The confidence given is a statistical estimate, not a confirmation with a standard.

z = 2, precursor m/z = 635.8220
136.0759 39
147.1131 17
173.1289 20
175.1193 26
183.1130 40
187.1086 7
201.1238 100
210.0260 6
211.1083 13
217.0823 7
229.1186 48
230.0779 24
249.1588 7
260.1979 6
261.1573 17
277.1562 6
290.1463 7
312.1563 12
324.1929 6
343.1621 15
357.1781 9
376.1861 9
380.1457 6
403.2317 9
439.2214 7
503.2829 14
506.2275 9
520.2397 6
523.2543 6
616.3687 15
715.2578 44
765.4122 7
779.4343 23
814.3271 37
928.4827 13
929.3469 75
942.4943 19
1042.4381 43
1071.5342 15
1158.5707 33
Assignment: NDIYINDIYK (probable, 90%)
Mods: none
Monoisotopic mass: 1269.6241 Da
Matched intensity: 15%
Backbone bonds with an ion: 4 of 9
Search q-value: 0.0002
Observed mass: 1269.629 Da
Residues whose order the peaks leave open: N1-D2, I5-Y9
What each peak is: {"136.0759": "immonium Y", "230.0779": "b2", "147.1131": "y1", "343.1621": "b3", "928.4827": "y7", "506.2275": "b4", "765.4122": "y6"}

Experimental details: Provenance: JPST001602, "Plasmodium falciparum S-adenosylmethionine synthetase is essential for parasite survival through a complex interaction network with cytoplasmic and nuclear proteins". Conditions of this sample: organism: Plasmodium falciparum; strain: NF54; extract: streptavidin pull-down of biotinylated proteins; method: nanoLC-MS/MS Orbitrap Exploris 480 DDA positive mode. Protease for the digest: trypsin. Fragmentation | HCD.